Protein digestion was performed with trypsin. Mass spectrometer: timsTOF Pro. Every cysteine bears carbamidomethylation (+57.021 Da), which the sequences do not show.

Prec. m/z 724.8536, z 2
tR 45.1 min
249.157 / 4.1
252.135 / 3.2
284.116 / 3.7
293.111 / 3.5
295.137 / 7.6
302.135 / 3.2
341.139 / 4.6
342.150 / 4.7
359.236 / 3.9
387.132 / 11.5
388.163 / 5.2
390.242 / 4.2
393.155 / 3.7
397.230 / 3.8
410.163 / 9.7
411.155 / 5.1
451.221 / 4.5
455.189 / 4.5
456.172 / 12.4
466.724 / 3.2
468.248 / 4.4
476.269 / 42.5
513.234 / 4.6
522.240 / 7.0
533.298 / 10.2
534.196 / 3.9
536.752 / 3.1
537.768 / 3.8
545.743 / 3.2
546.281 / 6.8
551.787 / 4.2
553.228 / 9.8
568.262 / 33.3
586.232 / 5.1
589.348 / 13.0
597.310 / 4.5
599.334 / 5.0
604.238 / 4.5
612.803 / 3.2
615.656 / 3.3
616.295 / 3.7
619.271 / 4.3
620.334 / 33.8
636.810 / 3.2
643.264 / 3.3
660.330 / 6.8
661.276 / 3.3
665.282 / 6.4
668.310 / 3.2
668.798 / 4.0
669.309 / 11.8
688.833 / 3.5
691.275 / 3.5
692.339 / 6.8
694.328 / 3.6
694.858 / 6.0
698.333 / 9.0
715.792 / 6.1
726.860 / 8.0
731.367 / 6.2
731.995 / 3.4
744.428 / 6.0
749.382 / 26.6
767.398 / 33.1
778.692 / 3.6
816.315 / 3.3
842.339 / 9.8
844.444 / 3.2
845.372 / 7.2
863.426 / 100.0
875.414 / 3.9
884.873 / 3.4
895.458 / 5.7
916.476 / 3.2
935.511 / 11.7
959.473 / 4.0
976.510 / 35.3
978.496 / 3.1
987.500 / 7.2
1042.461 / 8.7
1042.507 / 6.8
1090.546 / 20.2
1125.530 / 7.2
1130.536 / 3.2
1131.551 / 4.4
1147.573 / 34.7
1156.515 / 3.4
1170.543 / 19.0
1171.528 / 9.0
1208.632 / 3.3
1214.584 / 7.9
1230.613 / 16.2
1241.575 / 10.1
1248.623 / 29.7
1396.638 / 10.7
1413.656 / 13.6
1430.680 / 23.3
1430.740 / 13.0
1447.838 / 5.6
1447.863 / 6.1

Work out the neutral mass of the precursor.
Multiplying (m/z − 1.00728) by 2 gives a neutral mass of 1447.693 Da.

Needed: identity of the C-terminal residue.
K (lysine).

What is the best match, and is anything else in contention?
EATGNLNCLSEIK - 99%

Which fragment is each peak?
[(302.14, "b3"), (388.16, "LNC internal"), (455.19, "b5-H2O"), (456.17, "b5-NH3"), (476.27, "y4"), (568.26, "b6-H2O"), (589.35, "y5"), (616.30, "y11-NH3^2"), (660.33, "y12^2"), (731.37, "y6-H2O"), (749.38, "y6"), (842.34, "b8-H2O"), (863.43, "y7"), (959.47, "y8-NH3"), (976.51, "y8"), (1042.46, "b10-H2O"), (1090.55, "y9"), (1130.54, "y10-NH3"), (1147.57, "y10"), (1230.61, "y11-H2O"), (1248.62, "y11")]
Probable second peptide in the scan: LYEM(+15.99)QFSSSALR/2 at m/z 724.35, with y3 359.24, y5 533.30, b4 553.23, y6 620.33, y7 767.40, y8 895.46, y10 1171.53